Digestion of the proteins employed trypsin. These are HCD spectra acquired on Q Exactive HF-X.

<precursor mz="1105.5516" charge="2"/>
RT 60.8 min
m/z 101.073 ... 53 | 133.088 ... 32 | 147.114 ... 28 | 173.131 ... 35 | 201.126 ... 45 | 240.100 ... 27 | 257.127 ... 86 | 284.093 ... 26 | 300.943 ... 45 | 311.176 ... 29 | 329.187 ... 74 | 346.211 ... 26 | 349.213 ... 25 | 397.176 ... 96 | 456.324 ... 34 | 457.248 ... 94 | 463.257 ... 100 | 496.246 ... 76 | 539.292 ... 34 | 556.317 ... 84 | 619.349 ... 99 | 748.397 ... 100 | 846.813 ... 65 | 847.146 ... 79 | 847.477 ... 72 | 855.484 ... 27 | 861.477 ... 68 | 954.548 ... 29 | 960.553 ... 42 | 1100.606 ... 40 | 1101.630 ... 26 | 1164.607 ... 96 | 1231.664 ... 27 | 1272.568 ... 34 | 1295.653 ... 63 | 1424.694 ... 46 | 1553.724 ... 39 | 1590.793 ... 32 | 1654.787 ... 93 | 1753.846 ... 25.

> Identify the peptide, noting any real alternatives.
SLQQVTEEMGM[Oxidation]VIEGVNTTK
ID confidence: confident

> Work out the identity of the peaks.
imm. Q 101.07
y1 147.11
a2 173.13
b2 201.13
internal-QQ 257.13
b3-H2O 311.18
b3 329.19
y3 349.21
b4 457.25
y4 463.26
b5-NH3 539.29
b5 556.32
y6 619.35
y7 748.40
y8 861.48
y9 960.55
y11-CH4SO 1100.61
y11 1164.61
y12 1295.65
y13 1424.69
y14 1553.72
y15-CH4SO 1590.79
y15 1654.79
y16 1753.85

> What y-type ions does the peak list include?
y1, y3, y4, y6, y7, y8, y9, y11, y12, y13, y14, y15 and y16.